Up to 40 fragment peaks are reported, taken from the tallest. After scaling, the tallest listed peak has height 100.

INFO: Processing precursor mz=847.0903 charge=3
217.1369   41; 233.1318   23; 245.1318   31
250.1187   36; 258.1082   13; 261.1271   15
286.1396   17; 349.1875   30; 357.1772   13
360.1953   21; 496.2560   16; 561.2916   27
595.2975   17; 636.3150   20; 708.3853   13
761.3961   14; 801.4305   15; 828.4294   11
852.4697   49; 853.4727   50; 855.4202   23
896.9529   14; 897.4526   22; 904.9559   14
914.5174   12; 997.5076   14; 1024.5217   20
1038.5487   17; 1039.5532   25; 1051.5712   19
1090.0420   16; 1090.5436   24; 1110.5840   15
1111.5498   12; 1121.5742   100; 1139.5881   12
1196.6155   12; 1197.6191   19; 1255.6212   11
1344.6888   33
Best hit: VDAALTEQLGQEYPGSTALWSFR
Confidence: probable
Chemical formula: C114H171N29O37
Calculated monoisotopic mass: 2538.2391 Da
Mass error: +3.9 ppm
Matched intensity: 25%
Bond coverage: 7 of 22
Measured neutral mass: 2538.249 Da
Order taken from the database: V1-A3, L5-E12, G15-A18, W20-R23
Identified fragments:
- 258.11: internal DAA
- 286.14: b3
- 357.18: b4
- 561.29: y10^2+
- 595.30: y4
- 708.39: y5
- 1024.52: y9
- 1121.57: y10
- 1255.62: b12
Likely interfering peptide: M[Oxidation]LVGESLVGDGNEVAHIDLIMGPR (3+), giving b2 261.13, b3 360.20, y7 801.43, y8 914.52, y9 1051.57

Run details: Sample: Methylocystis hydrogenophila. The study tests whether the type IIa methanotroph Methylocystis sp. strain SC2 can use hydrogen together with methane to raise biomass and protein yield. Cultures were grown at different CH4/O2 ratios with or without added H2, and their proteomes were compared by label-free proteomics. Conditions of this sample: strain: SC2; material: cells. Cleavage enzyme: trypsin. Measurements were performed with Q Exactive as the instrument.